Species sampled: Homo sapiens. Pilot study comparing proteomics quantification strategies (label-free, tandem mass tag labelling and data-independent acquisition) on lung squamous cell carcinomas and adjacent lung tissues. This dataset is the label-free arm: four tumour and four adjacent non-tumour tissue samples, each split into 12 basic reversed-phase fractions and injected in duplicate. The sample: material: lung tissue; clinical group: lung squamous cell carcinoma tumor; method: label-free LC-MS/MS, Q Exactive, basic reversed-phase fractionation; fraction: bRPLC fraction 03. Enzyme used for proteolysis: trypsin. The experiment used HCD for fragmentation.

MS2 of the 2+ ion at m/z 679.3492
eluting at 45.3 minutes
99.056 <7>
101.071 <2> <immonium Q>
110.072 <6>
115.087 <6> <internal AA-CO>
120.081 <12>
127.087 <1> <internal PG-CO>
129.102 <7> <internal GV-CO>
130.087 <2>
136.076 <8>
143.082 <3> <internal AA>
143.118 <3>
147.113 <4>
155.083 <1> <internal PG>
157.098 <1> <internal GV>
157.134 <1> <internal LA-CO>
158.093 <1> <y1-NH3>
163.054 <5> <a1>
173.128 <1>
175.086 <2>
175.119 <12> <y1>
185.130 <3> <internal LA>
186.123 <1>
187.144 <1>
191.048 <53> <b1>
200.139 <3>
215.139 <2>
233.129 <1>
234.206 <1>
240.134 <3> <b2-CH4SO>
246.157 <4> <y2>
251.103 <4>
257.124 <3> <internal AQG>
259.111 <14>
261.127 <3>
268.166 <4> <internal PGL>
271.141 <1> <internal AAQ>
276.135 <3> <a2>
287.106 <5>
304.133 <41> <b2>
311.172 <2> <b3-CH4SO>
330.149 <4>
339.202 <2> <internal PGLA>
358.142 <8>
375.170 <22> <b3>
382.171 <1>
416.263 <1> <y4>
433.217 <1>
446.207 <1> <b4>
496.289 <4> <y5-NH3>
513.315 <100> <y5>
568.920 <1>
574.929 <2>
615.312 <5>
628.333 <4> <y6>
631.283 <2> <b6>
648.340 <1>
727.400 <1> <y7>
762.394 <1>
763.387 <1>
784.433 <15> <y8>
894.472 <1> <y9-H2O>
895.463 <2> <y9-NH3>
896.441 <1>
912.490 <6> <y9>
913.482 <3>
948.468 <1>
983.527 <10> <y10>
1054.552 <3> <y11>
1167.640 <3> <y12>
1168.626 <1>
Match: (carb)-M(ox)LAAQGVDPGLAR (0.99)
Calculated mass: 1356.6820 Da
Backbone bonds with an ion: 11 of 12
Protein: Thymidine phosphorylase (TYMP, P19971)
Protein positions: 346-358
Taxon: Homo sapiens
Precursor neutral mass: 1356.684 Da
Order not fixed by the main ion series: G10-L11